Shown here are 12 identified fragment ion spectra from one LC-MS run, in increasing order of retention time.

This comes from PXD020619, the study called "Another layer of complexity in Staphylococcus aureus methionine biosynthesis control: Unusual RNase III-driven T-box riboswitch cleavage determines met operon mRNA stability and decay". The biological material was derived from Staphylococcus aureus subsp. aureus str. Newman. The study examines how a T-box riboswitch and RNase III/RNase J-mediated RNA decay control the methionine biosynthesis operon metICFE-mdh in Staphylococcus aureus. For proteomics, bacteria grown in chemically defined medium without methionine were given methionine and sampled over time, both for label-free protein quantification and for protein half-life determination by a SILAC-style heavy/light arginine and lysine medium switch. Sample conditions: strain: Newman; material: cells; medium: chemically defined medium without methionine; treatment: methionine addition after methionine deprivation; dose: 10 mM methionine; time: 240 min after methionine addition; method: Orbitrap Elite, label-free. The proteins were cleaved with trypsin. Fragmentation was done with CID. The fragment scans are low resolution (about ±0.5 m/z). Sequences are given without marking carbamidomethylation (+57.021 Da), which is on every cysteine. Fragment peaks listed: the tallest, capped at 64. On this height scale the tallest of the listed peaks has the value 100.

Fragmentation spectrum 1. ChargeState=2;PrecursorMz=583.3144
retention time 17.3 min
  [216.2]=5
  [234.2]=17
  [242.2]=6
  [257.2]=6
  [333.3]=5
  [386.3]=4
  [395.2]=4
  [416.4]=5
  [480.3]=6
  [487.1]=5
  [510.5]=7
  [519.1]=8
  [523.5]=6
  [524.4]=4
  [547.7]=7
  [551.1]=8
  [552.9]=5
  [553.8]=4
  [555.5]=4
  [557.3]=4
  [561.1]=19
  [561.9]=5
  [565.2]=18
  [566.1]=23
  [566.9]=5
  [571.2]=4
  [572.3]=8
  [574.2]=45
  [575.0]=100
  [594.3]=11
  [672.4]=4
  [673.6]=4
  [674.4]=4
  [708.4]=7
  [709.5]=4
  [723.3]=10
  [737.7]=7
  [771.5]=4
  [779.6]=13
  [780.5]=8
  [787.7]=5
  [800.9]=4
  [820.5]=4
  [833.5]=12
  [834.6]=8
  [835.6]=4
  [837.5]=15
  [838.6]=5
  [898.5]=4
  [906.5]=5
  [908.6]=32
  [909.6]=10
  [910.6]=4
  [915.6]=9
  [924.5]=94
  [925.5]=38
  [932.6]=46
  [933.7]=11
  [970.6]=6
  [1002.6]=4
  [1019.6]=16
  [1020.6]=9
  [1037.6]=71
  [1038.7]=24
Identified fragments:
ion	m/z
y2	234.2
y3	333.3
y4	480.3
y5	594.3
y6	723.3
y7	837.5
y8	924.5
y9	1037.6
b2	242.2
b5	572.3
b7	833.5
b8	932.6
b9	1019.6
y2-18	216.2
y7-17	820.5
y8-18	906.5
b8-17	915.6
b9-17	1002.6
parent-18^2+	574.2
b7 iso1	834.6
y7 iso1	838.6
y8 iso1	925.5
b8 iso1	933.7
b9 iso1	1020.6
y9 iso1	1038.7
Candidate peptides:
- KLSNENFVSK (prob. 99%)
Modifications: none | Theoretical neutral mass: 1164.6139 Da | Share of listed intensity explained: 56% | Protein's organism: Staphylococcus aureus

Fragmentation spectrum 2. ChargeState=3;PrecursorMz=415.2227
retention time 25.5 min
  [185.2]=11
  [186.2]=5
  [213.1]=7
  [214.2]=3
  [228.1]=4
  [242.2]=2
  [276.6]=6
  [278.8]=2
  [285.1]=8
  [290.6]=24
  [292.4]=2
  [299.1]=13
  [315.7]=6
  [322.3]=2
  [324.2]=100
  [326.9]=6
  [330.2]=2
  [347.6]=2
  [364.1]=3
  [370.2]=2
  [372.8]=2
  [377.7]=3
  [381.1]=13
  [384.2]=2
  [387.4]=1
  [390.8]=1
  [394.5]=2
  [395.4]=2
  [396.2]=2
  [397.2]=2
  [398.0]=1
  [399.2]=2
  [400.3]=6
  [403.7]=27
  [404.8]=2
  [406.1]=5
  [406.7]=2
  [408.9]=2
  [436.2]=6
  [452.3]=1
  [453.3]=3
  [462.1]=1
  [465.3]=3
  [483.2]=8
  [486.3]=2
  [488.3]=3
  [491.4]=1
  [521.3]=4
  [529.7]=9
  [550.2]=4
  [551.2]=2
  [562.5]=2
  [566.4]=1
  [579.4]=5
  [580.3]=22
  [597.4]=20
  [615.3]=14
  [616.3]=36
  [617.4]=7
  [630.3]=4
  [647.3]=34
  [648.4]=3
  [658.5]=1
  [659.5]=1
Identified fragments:
ion	m/z
y2	322.3
y3	436.2
y5	647.3
y5^2+	324.2
y6^2+	381.1
y9^2+	529.7
b5	483.2
b6	597.4
b6^2+	299.1
b5-18	465.3
b6-17	580.3
y5 iso1	648.4
Candidate peptides:
- GKSPLNPNNFR (prob. 99%)
Modifications: none | Theoretical neutral mass: 1242.6469 Da | Share of listed intensity explained: 48% | Protein's organism: Staphylococcus aureus

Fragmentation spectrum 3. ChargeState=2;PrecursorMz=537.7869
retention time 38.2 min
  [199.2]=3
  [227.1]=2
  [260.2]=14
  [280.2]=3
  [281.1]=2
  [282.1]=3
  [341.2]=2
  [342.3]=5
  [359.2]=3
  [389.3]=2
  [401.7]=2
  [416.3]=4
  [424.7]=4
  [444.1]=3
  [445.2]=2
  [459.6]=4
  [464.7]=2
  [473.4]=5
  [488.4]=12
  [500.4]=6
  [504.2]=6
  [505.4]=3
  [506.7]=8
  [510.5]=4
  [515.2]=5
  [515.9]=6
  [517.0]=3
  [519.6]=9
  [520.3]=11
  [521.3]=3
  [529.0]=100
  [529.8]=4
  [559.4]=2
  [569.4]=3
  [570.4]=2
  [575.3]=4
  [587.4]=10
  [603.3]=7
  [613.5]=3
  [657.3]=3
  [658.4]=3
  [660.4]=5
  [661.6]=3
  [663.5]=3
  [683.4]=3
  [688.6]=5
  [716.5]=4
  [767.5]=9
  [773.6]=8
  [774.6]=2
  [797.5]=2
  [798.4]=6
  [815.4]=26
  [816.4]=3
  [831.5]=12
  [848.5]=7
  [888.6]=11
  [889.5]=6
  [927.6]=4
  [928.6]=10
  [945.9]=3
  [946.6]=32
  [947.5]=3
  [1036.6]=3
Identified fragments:
ion	m/z
y2	260.2
y3	389.3
y4	488.4
y5	603.3
y6	716.5
y7	831.5
y8	946.6
b3	359.2
b5	587.4
b7	815.4
b8	928.6
b2-17	227.1
b3-18	341.2
b5-18	569.4
b7-18	797.5
b7-17	798.4
parent-18^2+	529.0
b7 iso1	816.4
y8 iso1	947.5
Candidate peptides:
- KDDIDVEIK (prob. 99%)
Modifications: none | Theoretical neutral mass: 1073.5605 Da | Share of listed intensity explained: 56% | Protein's organism: Staphylococcus aureus

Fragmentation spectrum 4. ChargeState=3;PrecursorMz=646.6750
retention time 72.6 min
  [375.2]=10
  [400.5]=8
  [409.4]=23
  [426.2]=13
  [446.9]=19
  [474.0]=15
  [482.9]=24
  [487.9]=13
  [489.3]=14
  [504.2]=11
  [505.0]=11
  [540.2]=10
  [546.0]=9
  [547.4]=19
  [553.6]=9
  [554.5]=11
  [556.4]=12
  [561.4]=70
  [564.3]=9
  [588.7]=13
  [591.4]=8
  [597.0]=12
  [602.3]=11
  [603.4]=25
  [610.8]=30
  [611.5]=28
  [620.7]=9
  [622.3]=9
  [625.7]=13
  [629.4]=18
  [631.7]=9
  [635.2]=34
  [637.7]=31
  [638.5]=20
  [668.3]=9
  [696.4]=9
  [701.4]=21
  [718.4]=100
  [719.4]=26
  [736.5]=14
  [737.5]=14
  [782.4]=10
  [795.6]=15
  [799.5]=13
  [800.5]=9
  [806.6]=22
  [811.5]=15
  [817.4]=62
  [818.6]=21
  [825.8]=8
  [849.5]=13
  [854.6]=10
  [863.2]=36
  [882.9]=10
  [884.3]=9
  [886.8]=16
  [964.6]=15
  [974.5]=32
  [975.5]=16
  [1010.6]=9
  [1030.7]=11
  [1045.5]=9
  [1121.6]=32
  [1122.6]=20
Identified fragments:
ion	m/z
y3	375.2
y4	489.3
y5	603.4
y6	718.4
y7	817.4
y8	964.6
y8^2+	482.9
y9^2+	564.3
y14^2+	806.6
y15^2+	863.2
b4	426.2
b6	611.5
b8	811.5
b9	974.5
b9^2+	487.9
b10	1121.6
b10^2+	561.4
b11^2+	610.8
b12^2+	668.3
b14^2+	782.4
y6-17	701.4
y6 iso1	719.4
y7 iso1	818.6
b9 iso1	975.5
b10 iso1	1122.6
Candidate peptides:
- VNIVKGEAYFVDNNSLR (prob. 99%)
Modifications: none | Theoretical neutral mass: 1937.0007 Da | Share of listed intensity explained: 57%

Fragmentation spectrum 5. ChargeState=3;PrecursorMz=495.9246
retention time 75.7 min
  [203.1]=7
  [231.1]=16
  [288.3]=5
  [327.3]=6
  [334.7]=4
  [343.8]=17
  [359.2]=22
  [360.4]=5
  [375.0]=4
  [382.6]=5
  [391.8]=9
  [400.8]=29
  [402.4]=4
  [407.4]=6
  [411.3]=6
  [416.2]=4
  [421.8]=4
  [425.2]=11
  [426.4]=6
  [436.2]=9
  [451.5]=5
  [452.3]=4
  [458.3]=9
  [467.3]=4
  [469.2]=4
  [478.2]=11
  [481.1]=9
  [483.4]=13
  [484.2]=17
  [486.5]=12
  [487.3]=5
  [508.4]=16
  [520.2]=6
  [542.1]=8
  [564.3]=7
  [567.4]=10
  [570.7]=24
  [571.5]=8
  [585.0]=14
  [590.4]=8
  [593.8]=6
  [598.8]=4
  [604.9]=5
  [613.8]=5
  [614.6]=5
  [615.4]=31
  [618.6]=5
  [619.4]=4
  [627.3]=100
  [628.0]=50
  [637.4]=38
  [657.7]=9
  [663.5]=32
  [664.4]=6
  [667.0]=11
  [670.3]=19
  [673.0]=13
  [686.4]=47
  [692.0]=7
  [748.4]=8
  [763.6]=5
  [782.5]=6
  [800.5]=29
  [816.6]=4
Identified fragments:
ion	m/z
y3	407.4
y4	508.4
y5	637.4
y6	800.5
y6^2+	400.8
y7^2+	436.2
b5	615.4
b6	686.4
b6^2+	343.8
b7^2+	425.2
b10^2+	613.8
b11^2+	670.3
y6-18	782.5
y6-18^2+	391.8
a4	458.3
Candidate peptides:
- RITDEAYETFLK (prob. 99%)
Modifications: none | Theoretical neutral mass: 1484.7511 Da | Share of listed intensity explained: 34% | Protein's organism: Staphylococcus aureus

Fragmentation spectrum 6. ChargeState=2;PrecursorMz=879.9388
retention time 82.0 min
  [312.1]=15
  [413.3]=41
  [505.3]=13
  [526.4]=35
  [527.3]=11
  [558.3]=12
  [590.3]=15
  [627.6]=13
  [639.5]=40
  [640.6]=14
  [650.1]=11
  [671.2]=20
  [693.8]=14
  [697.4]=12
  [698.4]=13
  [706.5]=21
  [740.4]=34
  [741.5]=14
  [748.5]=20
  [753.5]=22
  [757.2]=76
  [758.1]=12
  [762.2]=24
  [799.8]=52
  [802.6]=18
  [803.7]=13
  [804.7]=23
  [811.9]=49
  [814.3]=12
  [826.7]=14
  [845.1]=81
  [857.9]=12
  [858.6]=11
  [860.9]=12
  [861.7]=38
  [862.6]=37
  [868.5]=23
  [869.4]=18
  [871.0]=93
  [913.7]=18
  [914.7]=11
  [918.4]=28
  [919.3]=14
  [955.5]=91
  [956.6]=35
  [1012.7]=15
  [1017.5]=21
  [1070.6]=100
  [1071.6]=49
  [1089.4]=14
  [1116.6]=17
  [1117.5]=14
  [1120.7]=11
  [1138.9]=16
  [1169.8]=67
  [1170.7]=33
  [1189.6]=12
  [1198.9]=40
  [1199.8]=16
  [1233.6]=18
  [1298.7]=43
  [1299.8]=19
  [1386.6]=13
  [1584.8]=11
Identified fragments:
ion	m/z
y2	312.1
y3	413.3
y4	526.4
y5	639.5
y6	740.4
y7	868.5
y8	955.5
y9	1070.6
y10	1169.8
y11	1298.7
y11^2+	650.1
y12^2+	706.5
y13^2+	757.2
b5	590.3
b11	1233.6
b14	1584.8
parent-18^2+	871.0
y4 iso1	527.3
y5 iso1	640.6
y6 iso1	741.5
y8 iso1	956.6
y9 iso1	1071.6
y10 iso1	1170.7
y11 iso1	1299.8
Candidate peptides:
- MDTLEVDSQTLLTHR (prob. 99%)
Modifications: none | Theoretical neutral mass: 1757.8618 Da | Share of listed intensity explained: 52% | Protein's organism: Staphylococcus aureus

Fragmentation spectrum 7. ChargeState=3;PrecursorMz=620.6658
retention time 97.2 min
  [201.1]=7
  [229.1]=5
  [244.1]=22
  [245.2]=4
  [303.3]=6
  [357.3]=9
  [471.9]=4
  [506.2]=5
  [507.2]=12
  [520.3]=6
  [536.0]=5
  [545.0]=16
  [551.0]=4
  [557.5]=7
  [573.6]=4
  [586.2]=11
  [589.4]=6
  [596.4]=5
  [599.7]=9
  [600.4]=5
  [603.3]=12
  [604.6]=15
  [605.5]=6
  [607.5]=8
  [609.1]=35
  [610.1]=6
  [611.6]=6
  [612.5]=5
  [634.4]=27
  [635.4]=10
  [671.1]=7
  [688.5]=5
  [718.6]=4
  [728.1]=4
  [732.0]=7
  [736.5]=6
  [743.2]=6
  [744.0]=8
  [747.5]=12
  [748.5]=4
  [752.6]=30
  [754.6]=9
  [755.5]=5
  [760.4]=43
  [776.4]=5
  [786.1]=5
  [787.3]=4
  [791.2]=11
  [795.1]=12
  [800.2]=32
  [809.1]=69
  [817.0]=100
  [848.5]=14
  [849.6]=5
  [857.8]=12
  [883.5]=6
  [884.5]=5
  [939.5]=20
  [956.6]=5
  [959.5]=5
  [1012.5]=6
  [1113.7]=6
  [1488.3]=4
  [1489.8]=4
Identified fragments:
ion	m/z
y2	244.1
y3	357.3
y4	520.3
y5	634.4
y6	747.5
y7	848.5
b4	506.2
b5	607.5
b6	754.6
b7	883.5
b8	1012.5
b8^2+	507.2
b9	1113.7
b9^2+	557.5
b11^2+	671.1
b12^2+	752.6
b13^2+	809.1
y8-18	959.5
y9-18^2+	545.0
b5-18	589.4
b6-18	736.5
b13-18^2+	800.2
b14^2+ or y14-18^2+	857.8
y5 iso1	635.4
y6 iso1	748.5
b6 iso1	755.5
y7 iso1	849.6
Candidate peptides:
- KIYTTFEETLNYLPK (prob. 99%)
Modifications: none | Theoretical neutral mass: 1858.9717 Da | Share of listed intensity explained: 47% | Protein's organism: Staphylococcus aureus

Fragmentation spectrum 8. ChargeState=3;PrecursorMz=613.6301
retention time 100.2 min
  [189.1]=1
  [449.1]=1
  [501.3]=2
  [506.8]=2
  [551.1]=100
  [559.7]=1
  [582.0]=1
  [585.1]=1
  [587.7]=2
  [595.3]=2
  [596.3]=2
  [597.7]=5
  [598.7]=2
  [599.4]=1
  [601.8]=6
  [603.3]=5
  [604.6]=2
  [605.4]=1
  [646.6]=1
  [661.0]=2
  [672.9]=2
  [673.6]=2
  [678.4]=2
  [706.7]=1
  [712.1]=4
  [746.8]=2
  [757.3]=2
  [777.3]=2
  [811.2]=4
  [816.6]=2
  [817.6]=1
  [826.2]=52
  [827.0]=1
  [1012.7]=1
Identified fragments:
ion	m/z
y4	501.3
y12^2+	712.1
y13^2+	777.3
y14^2+	826.2
y14^3+	551.1
b11-18^2+	603.3
Candidate peptides:
- STPMMEAFKEADNVLR (prob. 90%)
Modifications: none | Theoretical neutral mass: 1837.8703 Da | Share of listed intensity explained: 75%

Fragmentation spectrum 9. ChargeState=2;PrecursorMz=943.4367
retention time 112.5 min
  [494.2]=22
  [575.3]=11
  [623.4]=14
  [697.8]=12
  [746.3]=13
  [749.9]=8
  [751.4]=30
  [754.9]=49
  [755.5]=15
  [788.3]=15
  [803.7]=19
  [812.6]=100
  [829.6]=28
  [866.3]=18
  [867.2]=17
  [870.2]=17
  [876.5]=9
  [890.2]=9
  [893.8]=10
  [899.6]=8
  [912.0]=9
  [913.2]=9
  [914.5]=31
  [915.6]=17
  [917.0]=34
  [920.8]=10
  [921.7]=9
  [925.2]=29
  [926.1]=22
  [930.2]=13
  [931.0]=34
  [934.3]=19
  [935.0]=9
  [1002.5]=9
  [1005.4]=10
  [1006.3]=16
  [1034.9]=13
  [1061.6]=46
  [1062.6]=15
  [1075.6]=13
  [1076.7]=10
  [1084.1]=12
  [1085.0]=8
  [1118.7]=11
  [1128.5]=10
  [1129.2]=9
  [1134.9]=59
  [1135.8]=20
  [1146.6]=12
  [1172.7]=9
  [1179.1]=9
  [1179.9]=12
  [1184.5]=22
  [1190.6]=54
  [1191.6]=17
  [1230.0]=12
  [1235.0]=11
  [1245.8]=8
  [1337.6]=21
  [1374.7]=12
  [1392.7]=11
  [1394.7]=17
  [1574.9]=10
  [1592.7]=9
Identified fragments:
ion	m/z
y4	494.2
y5	623.4
y6	751.4
y7	914.5
y8	1061.6
y9	1190.6
y10	1337.6
y11	1394.7
y12^2+	754.9
y13^2+	812.6
b11	1392.7
b13	1592.7
parent-18^2+	934.3
y7 iso1	915.6
y8 iso1	1062.6
y9 iso1	1191.6
Candidate peptides:
- FDDNGFEFYKESLFK (prob. 99%)
Modifications: none | Theoretical neutral mass: 1884.8570 Da | Share of listed intensity explained: 40% | Protein's organism: Staphylococcus aureus

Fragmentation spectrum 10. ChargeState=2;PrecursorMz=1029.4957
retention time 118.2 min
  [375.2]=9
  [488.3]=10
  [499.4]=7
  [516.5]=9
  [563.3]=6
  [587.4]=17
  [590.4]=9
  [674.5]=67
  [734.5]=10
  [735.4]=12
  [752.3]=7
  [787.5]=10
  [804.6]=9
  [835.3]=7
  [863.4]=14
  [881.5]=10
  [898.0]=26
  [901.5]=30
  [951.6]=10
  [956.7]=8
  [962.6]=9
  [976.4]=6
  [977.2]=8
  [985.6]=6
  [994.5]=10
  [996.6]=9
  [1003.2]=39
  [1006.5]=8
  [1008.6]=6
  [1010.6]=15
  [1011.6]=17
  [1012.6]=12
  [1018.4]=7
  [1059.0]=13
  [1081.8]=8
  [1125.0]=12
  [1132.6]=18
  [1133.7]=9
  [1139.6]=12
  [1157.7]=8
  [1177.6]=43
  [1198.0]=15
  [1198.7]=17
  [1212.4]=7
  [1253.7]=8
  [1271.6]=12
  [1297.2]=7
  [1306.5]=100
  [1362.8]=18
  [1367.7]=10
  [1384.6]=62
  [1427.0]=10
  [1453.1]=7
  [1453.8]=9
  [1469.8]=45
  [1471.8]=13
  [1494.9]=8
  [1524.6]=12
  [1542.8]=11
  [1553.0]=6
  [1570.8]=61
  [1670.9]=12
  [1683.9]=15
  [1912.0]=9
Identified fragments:
ion	m/z
y4	516.5
y5	587.4
y6	674.5
y7	787.5
y8	901.5
y10	1177.6
y12	1469.8
y13	1570.8
y14	1683.9
b3	375.2
b4	488.3
b6	752.3
b7	881.5
b10	1271.6
b11	1384.6
b12	1471.8
b13	1542.8
b14	1670.9
b16	1912.0
y4-17	499.4
b7-18	863.4
b8-18	1010.6
b9-18	1139.6
b11-17	1367.7
b12-18	1453.8
b13-18	1524.6
y12^2+ or b6-17	735.4
Candidate peptides:
- CDVITYEFENISAQQLK (prob. 99%)
Modifications: only the fixed ones | Theoretical neutral mass: 2056.9776 Da | Share of listed intensity explained: 52% | Protein's organism: Staphylococcus aureus

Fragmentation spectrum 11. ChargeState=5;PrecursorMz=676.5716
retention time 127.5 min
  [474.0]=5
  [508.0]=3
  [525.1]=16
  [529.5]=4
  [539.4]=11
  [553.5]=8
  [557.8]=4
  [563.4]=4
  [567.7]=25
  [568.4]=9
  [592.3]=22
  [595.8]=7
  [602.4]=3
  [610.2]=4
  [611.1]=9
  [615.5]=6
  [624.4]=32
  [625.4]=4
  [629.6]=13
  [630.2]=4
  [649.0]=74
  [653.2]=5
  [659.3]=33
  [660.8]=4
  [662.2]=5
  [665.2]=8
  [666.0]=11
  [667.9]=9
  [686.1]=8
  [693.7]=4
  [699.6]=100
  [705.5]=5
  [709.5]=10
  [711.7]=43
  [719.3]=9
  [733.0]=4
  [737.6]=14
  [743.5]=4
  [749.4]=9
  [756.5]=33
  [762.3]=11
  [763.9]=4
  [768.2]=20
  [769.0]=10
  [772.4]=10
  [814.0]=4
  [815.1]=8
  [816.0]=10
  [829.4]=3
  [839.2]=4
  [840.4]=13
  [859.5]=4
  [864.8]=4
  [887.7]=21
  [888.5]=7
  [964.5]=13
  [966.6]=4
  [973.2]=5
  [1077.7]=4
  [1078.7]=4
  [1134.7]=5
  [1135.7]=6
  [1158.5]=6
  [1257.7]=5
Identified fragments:
ion	m/z
y7	829.4
y16^2+	839.2
y17^2+	887.7
y17^3+	592.3
y19^3+	649.0
y21^3+	711.7
y22^3+	749.4
y23^3+	768.2
b8	964.5
b9	1077.7
b9^2+	539.4
b10	1134.7
b10^2+	567.7
b11^2+	624.4
b12^2+	667.9
Candidate peptides:
- LGFKEMEEIGLSTGLPLVLHGGTGIPTKDIQK (prob. 90%)
Modifications: none | Theoretical neutral mass: 3377.8269 Da | Share of listed intensity explained: 38% | Protein's organism: Staphylococcus aureus

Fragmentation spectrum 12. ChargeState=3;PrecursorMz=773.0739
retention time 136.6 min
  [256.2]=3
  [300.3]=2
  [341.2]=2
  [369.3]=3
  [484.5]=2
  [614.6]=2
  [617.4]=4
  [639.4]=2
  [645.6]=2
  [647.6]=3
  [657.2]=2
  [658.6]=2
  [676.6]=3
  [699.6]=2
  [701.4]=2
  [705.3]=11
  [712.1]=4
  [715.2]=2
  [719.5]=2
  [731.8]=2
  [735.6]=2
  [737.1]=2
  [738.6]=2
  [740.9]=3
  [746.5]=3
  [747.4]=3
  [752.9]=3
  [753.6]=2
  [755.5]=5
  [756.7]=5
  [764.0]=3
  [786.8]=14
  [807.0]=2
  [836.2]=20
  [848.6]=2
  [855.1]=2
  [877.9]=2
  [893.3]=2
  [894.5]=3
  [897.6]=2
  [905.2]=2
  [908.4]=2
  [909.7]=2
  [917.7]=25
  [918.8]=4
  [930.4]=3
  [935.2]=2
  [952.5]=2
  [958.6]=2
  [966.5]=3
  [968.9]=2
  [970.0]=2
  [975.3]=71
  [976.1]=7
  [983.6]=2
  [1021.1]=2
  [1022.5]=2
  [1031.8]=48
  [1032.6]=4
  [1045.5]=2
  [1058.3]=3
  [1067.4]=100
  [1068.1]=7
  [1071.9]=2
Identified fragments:
ion	m/z
y11^2+	676.6
y12^2+	705.3
y13^2+	786.8
y14^2+	836.2
y15^2+	917.7
y16^2+	975.3
y17^2+	1031.8
y18^2+	1067.4
b3	256.2
b4	369.3
b7	746.5
b9	966.5
Candidate peptides:
- ALALDYVYGYTIINDITDRK (prob. 90%)
Modifications: none | Theoretical neutral mass: 2316.2002 Da | Share of listed intensity explained: 70% | Protein's organism: Staphylococcus aureus